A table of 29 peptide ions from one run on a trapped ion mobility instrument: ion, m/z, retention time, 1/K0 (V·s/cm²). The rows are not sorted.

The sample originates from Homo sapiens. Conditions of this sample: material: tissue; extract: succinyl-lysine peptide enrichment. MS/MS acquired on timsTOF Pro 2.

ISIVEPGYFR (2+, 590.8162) RT 37.9 min; 1/K0 = 0.905
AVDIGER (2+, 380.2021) RT 8.9 min; 1/K0 = 0.731
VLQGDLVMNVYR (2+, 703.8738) RT 37.4 min; 1/K0 = 0.998
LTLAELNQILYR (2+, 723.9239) RT 53.2 min; 1/K0 = 1.032
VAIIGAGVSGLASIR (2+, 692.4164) RT 44.3 min; 1/K0 = 0.988
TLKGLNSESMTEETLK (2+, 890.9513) RT 22.8 min; 1/K0 = 1.126
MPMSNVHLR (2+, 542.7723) RT 16.5 min; 1/K0 = 0.895
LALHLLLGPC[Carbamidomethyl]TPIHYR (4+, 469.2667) RT 42.1 min; 1/K0 = 0.835
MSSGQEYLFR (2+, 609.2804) RT 26.5 min; 1/K0 = 0.910
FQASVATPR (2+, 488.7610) RT 14.4 min; 1/K0 = 0.822
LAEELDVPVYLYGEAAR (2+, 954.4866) RT 50.3 min; 1/K0 = 1.160
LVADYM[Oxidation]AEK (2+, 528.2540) RT 12.0 min; 1/K0 = 0.844
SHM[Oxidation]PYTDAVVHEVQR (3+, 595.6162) RT 16.0 min; 1/K0 = 0.867
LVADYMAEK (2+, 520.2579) RT 19.5 min; 1/K0 = 0.843
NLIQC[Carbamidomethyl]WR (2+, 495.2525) RT 27.2 min; 1/K0 = 0.825
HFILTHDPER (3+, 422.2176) RT 12.1 min; 1/K0 = 0.779
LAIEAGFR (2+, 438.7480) RT 27.2 min; 1/K0 = 0.779
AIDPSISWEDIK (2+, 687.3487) RT 40.0 min; 1/K0 = 0.983
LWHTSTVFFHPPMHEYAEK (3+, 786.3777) RT 31.7 min; 1/K0 = 0.977
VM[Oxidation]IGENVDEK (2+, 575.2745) RT 12.6 min; 1/K0 = 0.897
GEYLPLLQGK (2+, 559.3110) RT 38.0 min; 1/K0 = 0.896
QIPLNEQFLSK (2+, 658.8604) RT 34.4 min; 1/K0 = 0.954
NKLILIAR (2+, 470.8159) RT 21.0 min; 1/K0 = 0.831
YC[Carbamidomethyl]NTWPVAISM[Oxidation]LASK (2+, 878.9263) RT 46.4 min; 1/K0 = 1.105
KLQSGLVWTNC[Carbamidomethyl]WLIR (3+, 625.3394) RT 48.2 min; 1/K0 = 0.840
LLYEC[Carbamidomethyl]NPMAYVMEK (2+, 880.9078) RT 48.1 min; 1/K0 = 1.104
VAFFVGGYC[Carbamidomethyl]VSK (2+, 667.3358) RT 39.4 min; 1/K0 = 0.956
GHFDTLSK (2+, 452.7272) RT 8.0 min; 1/K0 = 0.796
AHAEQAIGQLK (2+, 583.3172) RT 9.7 min; 1/K0 = 0.909